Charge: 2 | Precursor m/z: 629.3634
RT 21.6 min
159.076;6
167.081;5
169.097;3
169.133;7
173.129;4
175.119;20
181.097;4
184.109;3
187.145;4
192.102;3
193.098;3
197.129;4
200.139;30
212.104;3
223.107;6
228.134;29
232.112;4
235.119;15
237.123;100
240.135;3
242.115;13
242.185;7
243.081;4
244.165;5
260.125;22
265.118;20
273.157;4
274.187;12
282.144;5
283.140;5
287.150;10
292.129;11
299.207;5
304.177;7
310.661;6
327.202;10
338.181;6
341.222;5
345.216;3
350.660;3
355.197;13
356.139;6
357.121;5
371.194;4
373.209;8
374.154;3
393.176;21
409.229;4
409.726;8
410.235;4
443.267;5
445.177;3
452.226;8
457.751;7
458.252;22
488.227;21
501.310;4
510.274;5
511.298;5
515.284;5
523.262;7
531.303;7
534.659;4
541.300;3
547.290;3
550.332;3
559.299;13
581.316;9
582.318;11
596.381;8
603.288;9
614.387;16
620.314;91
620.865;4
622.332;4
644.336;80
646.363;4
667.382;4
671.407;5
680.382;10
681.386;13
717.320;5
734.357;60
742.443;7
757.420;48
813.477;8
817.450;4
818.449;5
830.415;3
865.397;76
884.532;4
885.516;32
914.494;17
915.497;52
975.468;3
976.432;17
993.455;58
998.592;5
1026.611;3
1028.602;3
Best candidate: SATLKLPSGEVR [99%]
Modified residues: none; Chemical formula: C54H96N16O18; Calculated monoisotopic mass: 1256.7089 Da; Error: +2.7 ppm; Backbone bonds with an ion: 7 of 11; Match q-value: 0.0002; Precursor neutral mass: 1256.712 Da; Residues the ladder does not order: S1-A2, P7-E10
Ions assigned: 159.076 (b(2)); 175.119 (y(1)); 242.115 (b(3)-H2O); 260.125 (b(3)); 274.187 (y(2)); 345.216 (a(4)); 355.197 (b(4)-H2O); 373.209 (b(4)); 550.332 (y(10)²⁺); 596.381 (b(6)-H2O); 614.387 (b(6)); 644.336 (y(6)); 757.420 (y(7)); 885.516 (y(8)); 998.592 (y(9))
Likely also present: TYQMNPANYR, 2+, precursor 629.29. Ions: 265.118 (b(2)); 338.181 (y(2)); 393.176 (b(3)); 452.226 (y(3)); 523.262 (y(4)); 620.314 (y(5)); 734.357 (y(6)); 865.397 (y(7)); 993.455 (y(8))

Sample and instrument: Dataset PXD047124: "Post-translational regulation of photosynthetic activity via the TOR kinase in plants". Taxon: Nicotiana benthamiana. Conditions of this sample: material: leaf; treatment: AZD-8055 (TOR inhibitor); dose: 10 µM. Digested with trypsin. Measured on Q Exactive (HCD).